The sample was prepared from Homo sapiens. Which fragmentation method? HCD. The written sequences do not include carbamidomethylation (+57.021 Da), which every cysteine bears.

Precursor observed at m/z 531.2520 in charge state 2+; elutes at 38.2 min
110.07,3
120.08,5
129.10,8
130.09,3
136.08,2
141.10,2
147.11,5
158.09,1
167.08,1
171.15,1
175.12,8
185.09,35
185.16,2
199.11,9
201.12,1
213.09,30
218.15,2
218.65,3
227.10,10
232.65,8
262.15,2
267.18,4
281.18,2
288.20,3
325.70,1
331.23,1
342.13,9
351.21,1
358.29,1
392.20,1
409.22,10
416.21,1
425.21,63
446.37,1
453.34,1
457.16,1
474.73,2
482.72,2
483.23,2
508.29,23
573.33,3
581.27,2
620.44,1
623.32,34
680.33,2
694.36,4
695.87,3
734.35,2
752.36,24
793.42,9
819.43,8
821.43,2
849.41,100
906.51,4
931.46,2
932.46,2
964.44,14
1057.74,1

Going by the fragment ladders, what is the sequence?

Given a precursor m/z of 531.2520 and a charge of 2+, the neutral mass equals 1060.489 Da.

y series (read from the C-terminus; start 19.018, water plus a proton):
y1 175.12: +156.10 = R
y2 262.15: +87.03 = S
y3 409.22: +147.07 = F
y4 508.29: +99.07 = V
y5 623.32: +115.03 = D
y6 752.36: +129.04 = E
y7 849.41: +97.05 = P
y8 964.44: +115.03 = D
Last y ion to MH+: 97.06 = P

The spectrum is assigned to PDPEDVFSR, calculated mass 1060.483 Da.

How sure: high, 99%
Peaks accounted for:
120.08 → F immonium
158.09 → y1-NH3
175.12 → y1
185.09 → a2
199.11 → int(PE-CO)
213.09 → b2
227.10 → int(PE)
262.15 → y2
342.13 → int(DPE)
392.20 → y3-NH3
409.22 → y3
416.21 → y7-H2O^2
425.21 → y7^2
457.16 → int(DPED)
482.72 → y8^2
483.23 → y8^2 iso1
508.29 → y4
623.32 → y5
734.35 → y6-H2O
752.36 → y6
849.41 → y7
964.44 → y8